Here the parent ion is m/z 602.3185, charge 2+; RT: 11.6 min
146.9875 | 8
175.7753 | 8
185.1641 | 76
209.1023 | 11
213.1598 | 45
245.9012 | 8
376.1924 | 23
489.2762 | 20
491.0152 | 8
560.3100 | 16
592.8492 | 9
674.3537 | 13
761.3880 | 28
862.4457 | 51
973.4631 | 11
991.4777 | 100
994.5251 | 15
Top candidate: VIETSNALSGGR [secure, 99%]
Monoisotopic mass: 1202.6255 Da; Precursor mass error: -2.5 ppm; Share of listed intensity explained: 85%; Protein match: Histidine--tRNA ligase (hisS, A0A4P9C898); Precursor neutral mass: 1202.622 Da; Residues the ladder does not order: V1-I2, S9-R12
Peak labels: 991.4777: y10, 185.1641: a2, 862.4457: y9, 213.1598: b2, 761.3880: y8, 376.1924: y4, 489.2762: y5, 560.3100: y6, 674.3537: y7, 973.4631: y10-H2O

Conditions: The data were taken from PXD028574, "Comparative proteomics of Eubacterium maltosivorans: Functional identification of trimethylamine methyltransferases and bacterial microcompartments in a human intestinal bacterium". Species sampled: Eubacterium maltosivorans. The proteins were cleaved with trypsin. Instrument: Orbitrap Exploris 480 (fragmentation by HCD).